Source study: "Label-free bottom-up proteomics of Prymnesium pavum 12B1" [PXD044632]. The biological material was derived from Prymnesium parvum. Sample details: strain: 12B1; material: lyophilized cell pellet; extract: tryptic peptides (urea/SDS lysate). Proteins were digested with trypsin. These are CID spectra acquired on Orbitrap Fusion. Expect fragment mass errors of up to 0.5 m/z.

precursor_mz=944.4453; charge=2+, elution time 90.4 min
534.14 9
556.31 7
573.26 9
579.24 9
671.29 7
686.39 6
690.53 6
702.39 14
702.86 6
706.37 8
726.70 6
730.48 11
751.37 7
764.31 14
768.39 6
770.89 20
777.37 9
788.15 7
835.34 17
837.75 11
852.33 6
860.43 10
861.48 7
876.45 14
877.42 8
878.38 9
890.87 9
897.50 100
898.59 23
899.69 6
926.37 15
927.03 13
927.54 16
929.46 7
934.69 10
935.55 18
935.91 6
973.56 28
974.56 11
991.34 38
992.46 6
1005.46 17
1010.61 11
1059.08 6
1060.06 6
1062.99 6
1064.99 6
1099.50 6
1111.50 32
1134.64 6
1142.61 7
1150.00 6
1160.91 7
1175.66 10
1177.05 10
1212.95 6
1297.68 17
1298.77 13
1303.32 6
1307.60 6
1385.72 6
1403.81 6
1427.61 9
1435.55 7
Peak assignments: 556.31 = y6+; 573.26 = b5-H2O+; 671.29 = y7+; 777.37 = b6+; 860.43 = b7-H2O+; 878.38 = b7+; 897.50 = y9+; 898.59 = y9+ isotope; 935.55 = p-H2O++; 973.56 = b8-H2O+; 974.56 = b8-H2O+ isotope; 991.34 = b8+; 1010.61 = y10+; 1111.50 = y11+; 1297.68 = y12+; 1298.77 = y12+ isotope; 1385.72 = b12-H2O+; 1403.81 = b12+
Best match: TEQTMWTLPEDAGPGVR (0.90)
Chemical formula: C81H126N22O28S
Calculated mass: 1886.8833 Da
Error: -3.8 ppm
Explained intensity: 47%
Backbone bonds with an ion: 7 of 16
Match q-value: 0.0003
Measured neutral mass: 1886.876 Da
Order not shown by the fragments: T1-M5, P9-E10, G13-R17